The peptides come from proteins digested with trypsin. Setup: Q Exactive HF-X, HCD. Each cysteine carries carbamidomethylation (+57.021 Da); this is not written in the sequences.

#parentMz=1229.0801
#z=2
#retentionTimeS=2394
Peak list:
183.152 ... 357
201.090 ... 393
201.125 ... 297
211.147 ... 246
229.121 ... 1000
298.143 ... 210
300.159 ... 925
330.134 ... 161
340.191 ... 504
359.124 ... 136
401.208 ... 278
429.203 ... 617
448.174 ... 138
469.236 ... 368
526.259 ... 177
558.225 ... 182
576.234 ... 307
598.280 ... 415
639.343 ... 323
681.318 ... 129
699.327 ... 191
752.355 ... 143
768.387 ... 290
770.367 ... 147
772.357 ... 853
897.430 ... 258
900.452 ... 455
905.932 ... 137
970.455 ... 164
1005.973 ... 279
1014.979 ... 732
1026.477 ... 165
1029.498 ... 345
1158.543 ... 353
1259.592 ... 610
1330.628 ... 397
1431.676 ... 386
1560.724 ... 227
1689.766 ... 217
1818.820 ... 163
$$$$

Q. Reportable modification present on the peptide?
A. No, nothing to report.

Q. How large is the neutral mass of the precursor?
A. (m/z − 1.00728) × 2 = 2456.146 Da.

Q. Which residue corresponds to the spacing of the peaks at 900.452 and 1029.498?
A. That is a gap of 129.046, so it matches glutamate (E) (residue mass 129.043).

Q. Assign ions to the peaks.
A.
- y4, 448.174
- y5, 576.234
- y7, 772.357
- y8, 900.452
- y9, 1029.498
- y10, 1158.543
- y11, 1259.592
- y12, 1330.628
- y13, 1431.676
- y14, 1560.724
- y15, 1689.766
- y16, 1818.820
- y18^2, 1014.979
- b2, 229.121
- b3, 300.159
- b4, 429.203
- b5, 526.259
- b6, 639.343
- b7, 768.387
- b8, 897.430
- b9, 1026.477
- y2-H2O, 201.090
- y5-H2O, 558.225
- y18-H2O^2, 1005.973
- a2, 201.125
- a4, 401.208
- internal PI-CO, 183.152
- internal PI, 211.147
- internal AEP, 298.143
- internal EAE, 330.134
- internal EPI, 340.191
- internal NDE, 359.124
- internal EPIE, 469.236
- internal PIEEE, 598.280
- internal PIEEET, 699.327

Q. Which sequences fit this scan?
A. VEAEPIEEETATEEKPVQNDEA
Confidence: 99%
Lower-ranked matches: -